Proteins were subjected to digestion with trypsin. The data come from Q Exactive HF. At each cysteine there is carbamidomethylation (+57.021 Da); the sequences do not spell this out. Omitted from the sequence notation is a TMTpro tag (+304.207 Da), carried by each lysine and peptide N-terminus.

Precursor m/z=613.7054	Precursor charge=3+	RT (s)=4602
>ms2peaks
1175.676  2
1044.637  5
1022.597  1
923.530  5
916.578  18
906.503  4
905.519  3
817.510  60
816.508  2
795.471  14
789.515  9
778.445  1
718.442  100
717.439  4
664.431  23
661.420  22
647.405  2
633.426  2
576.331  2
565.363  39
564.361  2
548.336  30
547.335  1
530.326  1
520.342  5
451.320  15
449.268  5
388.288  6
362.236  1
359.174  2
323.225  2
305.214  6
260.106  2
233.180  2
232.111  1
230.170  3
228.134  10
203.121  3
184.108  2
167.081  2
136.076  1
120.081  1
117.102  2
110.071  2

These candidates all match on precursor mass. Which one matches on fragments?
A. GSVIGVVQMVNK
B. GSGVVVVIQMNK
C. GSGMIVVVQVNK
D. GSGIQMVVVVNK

Option A, GSVIGVVQMVNK. Ion types: b and y; matched: 15 for A, 4 for B, 6 for C and 6 for D.

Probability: 99%
Annotated peaks: 451.320 (y(1)), 565.363 (y(2)), 664.431 (y(3)), 795.471 (y(4)), 923.530 (y(5)), 1022.597 (y(6)), 362.236 (b(1)), 449.268 (b(2)), 548.336 (b(3)), 661.420 (b(4)), 718.442 (b(5)), 817.510 (b(6)), 916.578 (b(7)), 1044.637 (b(8)), 1175.676 (b(9)), 647.405 (y(3)-NH3), 778.445 (y(4)-NH3), 906.503 (y(5)-NH3), 530.326 (b(3)-H2O), 520.342 (a(3)), 633.426 (a(4)), 789.515 (a(6)), 228.134 (int VQ), 232.111 (int QM-CO), 260.106 (int QM), 359.174 (int VQM), 305.214 (intact tag)